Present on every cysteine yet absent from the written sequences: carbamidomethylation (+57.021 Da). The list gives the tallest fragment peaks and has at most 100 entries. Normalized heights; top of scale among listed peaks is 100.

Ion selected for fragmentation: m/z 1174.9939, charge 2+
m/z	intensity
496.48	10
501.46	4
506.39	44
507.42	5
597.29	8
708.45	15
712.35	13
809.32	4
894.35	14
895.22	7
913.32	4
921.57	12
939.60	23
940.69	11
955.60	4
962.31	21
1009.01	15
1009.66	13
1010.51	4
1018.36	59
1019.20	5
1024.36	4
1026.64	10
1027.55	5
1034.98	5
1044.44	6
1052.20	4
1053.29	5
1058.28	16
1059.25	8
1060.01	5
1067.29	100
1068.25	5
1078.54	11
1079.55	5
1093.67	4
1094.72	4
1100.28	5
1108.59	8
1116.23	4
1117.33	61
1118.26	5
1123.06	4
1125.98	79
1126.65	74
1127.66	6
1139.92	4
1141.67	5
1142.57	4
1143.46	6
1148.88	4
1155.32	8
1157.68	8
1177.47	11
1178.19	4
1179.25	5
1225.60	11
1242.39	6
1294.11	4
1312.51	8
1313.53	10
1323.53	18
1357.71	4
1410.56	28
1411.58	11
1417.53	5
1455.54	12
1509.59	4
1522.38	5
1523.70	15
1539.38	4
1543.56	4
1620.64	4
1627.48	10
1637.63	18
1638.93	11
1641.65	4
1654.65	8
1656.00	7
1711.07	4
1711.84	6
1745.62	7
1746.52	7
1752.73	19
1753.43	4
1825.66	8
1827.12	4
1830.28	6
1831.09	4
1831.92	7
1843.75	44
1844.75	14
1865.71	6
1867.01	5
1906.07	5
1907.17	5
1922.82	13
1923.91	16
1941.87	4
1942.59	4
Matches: {"TDPIGLDNLSM[Oxidation]S[Phospho]DGESDPVYK": "95%", "TDPIGLDNLS[Phospho]M[Oxidation]SDGESDPVYK": "5%"}
PTMs: oxidation on M11 and phosphorylation on S12
Elemental formula: C95H150N23O42PS
Theoretical neutral mass: 2347.9767 Da
Precursor error: -1.5 ppm
Explained intensity: 59%
Bond coverage: 11 of 20
Protein: Ubiquitin carboxyl-terminal hydrolase 24 (UBP24, Q9FPS3)
Species: Arabidopsis thaliana
Measured neutral mass: 2347.973 Da
Assignments under the best match: {"506.39": "y4", "507.42": "y4 isotope", "597.29": "b6", "708.45": "y6", "712.35": "b7", "809.32": "b8-NH3", "894.35": "y8", "895.22": "y8 isotope", "921.57": "b9-H2O", "939.60": "b9", "940.69": "b9 isotope", "1018.36": "y18²⁺ or y19-H3PO4²⁺", "1026.64": "b10", "1027.55": "b10 isotope", "1067.29": "y19²⁺", "1078.54": "y10-H3PO4", "1079.55": "y10-H3PO4 isotope", "1125.98": "prec-H3PO4²⁺", "1225.60": "y11-H3PO4", "1312.51": "y12-H3PO4", "1323.53": "y11", "1357.71": "b13-H3PO4", "1410.56": "y12", "1411.58": "y12 isotope", "1455.54": "b13", "1523.70": "y13", "1620.64": "y14-NH3", "1637.63": "y14", "1641.65": "b15", "1654.65": "y15-H3PO4", "1745.62": "b17-H3PO4", "1746.52": "b17-H3PO4 isotope", "1752.73": "y15", "1825.66": "b17-H2O", "1843.75": "b17", "1844.75": "b17 isotope", "1865.71": "y16", "1922.82": "y17", "1923.91": "y17 isotope", "1941.87": "b19-H3PO4"}

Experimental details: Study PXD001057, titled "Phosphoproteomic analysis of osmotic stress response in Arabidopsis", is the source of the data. The sample was taken from Arabidopsis thaliana. Experimental condition: strain: Columbia-0; genotype: wild type; time: 10 d growth, 5 min treatment; medium: modified Murashige and Skoog liquid medium with 1% sucrose; extract: soluble fraction, phosphopeptides enriched by TiO2; fraction: SCX fraction 4. What were the spectra measured on? LTQ Orbitrap. Fragment tolerance: 0.5 m/z.